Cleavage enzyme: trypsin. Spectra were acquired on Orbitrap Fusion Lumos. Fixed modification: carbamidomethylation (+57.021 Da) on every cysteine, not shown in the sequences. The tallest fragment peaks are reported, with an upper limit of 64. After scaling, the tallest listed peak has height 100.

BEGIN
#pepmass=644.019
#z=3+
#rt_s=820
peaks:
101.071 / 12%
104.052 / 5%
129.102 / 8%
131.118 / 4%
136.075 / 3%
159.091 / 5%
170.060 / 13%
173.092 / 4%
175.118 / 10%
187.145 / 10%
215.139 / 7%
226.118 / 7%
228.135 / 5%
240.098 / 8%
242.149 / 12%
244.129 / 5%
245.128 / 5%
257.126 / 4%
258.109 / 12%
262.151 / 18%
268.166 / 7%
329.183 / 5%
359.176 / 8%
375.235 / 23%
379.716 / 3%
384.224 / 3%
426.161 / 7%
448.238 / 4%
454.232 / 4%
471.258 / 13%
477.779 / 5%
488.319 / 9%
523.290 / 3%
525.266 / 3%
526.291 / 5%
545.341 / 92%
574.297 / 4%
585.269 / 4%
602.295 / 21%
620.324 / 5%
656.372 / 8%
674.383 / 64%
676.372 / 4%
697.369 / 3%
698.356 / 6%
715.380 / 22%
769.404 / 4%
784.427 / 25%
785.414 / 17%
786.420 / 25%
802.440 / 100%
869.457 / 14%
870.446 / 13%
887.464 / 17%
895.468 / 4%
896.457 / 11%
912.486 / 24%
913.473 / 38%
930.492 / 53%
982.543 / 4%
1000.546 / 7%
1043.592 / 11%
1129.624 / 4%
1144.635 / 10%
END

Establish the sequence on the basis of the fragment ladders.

At charge 3+, a precursor m/z of 644.019 gives a neutral mass of 1929.035 Da.

y fragments, read from the C-terminus, starting with one water and one proton (19.018):
y1 175.118: +156.100 = R
y2 262.151: +87.033 = S
y3 375.235: +113.084 = L/I
y4 488.319: +113.084 = L/I
y5 545.341: +57.022 = G
y6 674.383: +129.042 = E
y7 802.440: +128.057 = Q
y8 930.492: +128.052 = Q
y9 1043.592: +113.100 = L/I
y10 1144.635: +101.043 = T
Gap from the last y ion to MH+: 785.41 = a stretch of undetermined residues

b ladder from the N-terminus, baseline proton = 1.007:
b2 244.129: +243.122 = possibly D + K, or R + S
b4 471.258: +227.129 = possibly A + R, or L/I + N, or Q + V
b5 602.295: +131.037 = M
b6 715.380: +113.085 = L/I
b7 786.420: +71.040 = A
b8 887.464: +101.044 = T
b9 1000.546: +113.082 = L/I

Putting the steps together: (243.122 Da)(227.129 Da)MLATLQQEGLLSR. This is not a full sequence. Each L may be isoleucine.

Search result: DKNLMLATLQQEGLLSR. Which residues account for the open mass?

DK accounts for the 243.122 gap (calc. 243.122).
NL accounts for the 227.129 gap (calc. 227.127).
Its calculated mass is 1929.035 Da, and the precursor gives 1929.035.

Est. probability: 0.98
Peak assignments:
101.071	Q immonium
104.052	M immonium
173.092	int(AT)
175.118	y1
187.145	int(TL-CO)
215.139	int(TL)
226.118	b2-H2O
228.135	int(NL)
240.098	int(QE-H2O)
242.149	int(LQ)
244.129	b2
257.126	int(QQ)
258.109	int(QE)
262.151	y2
329.183	y6-NH3^2
359.176	int(NLM)
375.235	y3
454.232	b4-NH3
471.258	b4
488.319	y4
545.341	y5
585.269	b5-NH3
602.295	b5
620.324	b11-NH3^2
656.372	y6-H2O
674.383	y6
697.369	b6-H2O
698.356	b6-NH3
715.380	b6
784.427	y7-H2O
785.414	y7-NH3
786.420	b7
802.440	y7
869.457	b8-H2O
870.446	b8-NH3
887.464	b8
912.486	y8-H2O
913.473	y8-NH3
930.492	y8
982.543	b9-H2O
1000.546	b9
1043.592	y9
1144.635	y10